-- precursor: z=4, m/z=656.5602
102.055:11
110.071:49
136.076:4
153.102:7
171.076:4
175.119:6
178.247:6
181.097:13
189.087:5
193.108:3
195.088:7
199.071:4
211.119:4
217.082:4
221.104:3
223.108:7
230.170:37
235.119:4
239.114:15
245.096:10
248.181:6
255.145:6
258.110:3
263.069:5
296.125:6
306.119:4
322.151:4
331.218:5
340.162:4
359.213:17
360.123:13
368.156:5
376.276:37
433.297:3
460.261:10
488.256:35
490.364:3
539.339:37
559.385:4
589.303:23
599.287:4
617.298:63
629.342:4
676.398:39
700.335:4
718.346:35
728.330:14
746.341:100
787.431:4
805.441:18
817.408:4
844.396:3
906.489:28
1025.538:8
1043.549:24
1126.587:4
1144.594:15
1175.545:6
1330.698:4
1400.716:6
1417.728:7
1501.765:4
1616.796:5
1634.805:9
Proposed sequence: (+229.16)-EEEEPM(+15.99)DTSSVTHTEHYK(+229.16) [0.99]
Mods: a TMT 6/10/11-plex tag on the N-terminus, oxidation on M6 and a TMT 6/10/11-plex tag on K18; Molecular formula: C105[13C]8H173N25[15N]2O42S; Calculated mass: 2622.2161 Da; Mass error: -1.7 ppm; Cleavages seen: 14 of 17; Protein: Heterogeneous nuclear ribonucleoprotein R (HNRNPR, O43390); Position in protein: 14-31; Protein's organism: Homo sapiens; Order not fixed by the main ion series: P5-M6, D7-T8, S10-V11
Labelled peaks: imm(E) (102.055) | imm(H) (110.071) | imm(Y) (136.076) | internal TS-H2O (171.076) | internal TS (189.087) | internal DT-H2O (199.071) | internal TH-CO (211.119) | internal DT (217.082) | internal TH-H2O (221.104) | intact tag (230.170) | internal TH (239.114) | internal PM(+15.99) (245.096) | internal M(+15.99)D (263.069) | internal THT-H2O (322.151) | a1 (331.218) | internal THT (340.162) | b1 (359.213) | internal PM(+15.99)D (360.123) | internal HTE (368.156) | y1 (376.276) | a2 (460.261) | b2 (488.256) | y2 (539.339) | a3 (589.303) | b3-H2O (599.287) | b3 (617.298) | y3 (676.398) | a4 (718.346) | b4-H2O (728.330) | b4 (746.341) | y4-H2O (787.431) | y4 (805.441) | y12++ (817.408) | y5 (906.489) | y6-H2O (1025.538) | y6 (1043.549) | y7-H2O (1126.587) | y7 (1144.594) | y9 (1330.698) | y10 (1417.728)

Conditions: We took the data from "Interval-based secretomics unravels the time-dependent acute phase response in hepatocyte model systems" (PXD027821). organism=Homo sapiens. Sample details: material: secretome (cell culture supernatant). Peptides were produced with trypsin as the protease. Spectrometer: Q Exactive.